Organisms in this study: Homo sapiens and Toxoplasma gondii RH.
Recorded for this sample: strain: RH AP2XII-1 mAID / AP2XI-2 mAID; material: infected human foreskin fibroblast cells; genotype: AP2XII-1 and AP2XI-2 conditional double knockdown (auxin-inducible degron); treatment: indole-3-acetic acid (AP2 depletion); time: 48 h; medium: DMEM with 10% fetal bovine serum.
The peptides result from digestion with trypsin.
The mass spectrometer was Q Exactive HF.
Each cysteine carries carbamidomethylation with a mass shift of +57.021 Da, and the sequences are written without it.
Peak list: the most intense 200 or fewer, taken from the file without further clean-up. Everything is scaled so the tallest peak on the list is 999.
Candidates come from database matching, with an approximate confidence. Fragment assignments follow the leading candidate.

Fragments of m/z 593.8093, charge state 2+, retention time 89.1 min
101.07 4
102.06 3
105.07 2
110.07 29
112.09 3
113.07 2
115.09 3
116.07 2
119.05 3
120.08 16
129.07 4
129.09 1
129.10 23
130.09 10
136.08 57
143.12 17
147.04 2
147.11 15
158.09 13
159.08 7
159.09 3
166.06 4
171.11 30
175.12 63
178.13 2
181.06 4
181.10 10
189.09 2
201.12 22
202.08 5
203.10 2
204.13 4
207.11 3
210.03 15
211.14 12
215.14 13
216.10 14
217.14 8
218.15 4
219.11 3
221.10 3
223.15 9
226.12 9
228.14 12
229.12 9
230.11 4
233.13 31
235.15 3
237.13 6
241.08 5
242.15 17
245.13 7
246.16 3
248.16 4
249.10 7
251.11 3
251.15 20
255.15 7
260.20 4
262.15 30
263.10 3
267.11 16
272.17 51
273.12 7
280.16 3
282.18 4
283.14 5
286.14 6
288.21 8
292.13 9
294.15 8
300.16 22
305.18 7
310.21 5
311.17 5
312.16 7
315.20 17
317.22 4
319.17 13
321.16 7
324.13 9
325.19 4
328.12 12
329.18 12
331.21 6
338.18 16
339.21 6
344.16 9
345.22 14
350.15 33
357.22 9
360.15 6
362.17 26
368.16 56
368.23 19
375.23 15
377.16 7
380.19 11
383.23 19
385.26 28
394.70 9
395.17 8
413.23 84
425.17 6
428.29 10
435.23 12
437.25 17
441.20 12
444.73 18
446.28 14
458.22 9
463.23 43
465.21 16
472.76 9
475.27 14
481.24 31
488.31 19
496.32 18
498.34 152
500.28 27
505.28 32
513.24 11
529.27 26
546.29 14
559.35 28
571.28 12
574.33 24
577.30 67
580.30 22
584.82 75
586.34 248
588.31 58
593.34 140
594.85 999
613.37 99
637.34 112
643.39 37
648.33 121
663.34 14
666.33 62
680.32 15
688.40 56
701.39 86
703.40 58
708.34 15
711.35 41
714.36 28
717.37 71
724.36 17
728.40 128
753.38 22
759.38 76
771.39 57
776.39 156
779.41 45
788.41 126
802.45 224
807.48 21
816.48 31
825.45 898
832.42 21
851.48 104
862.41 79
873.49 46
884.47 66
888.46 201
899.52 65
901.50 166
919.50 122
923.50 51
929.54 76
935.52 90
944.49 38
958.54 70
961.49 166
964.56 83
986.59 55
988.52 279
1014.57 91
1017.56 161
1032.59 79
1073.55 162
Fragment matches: 175.12 y1 +R | 288.21 y2 +I | 385.26 y3 +P | 498.34 y4 +L | 613.37 y5 +D | 728.40 y6 +D | 825.45 y7 +P | 413.23 y7(2+) | 988.52 y8 +Y | 362.17 b3 +TPY | 158.09 y1-NH3 | 368.23 y3-NH3 | 181.10 b2-H2O | 171.11 a2 | 328.12 internal PDD | 441.20 internal PDDL | 112.09 immonium R-NH3 | 136.08 immonium Y
Candidate: TPYPDDLPIR (prob. 99%)
Mods: none | Formula: C54H83N13O17 | Calculated monoisotopic mass: 1185.6030 Da | Error: +0.9 ppm | Matched intensity: 23% | Bonds covered: 8 of 9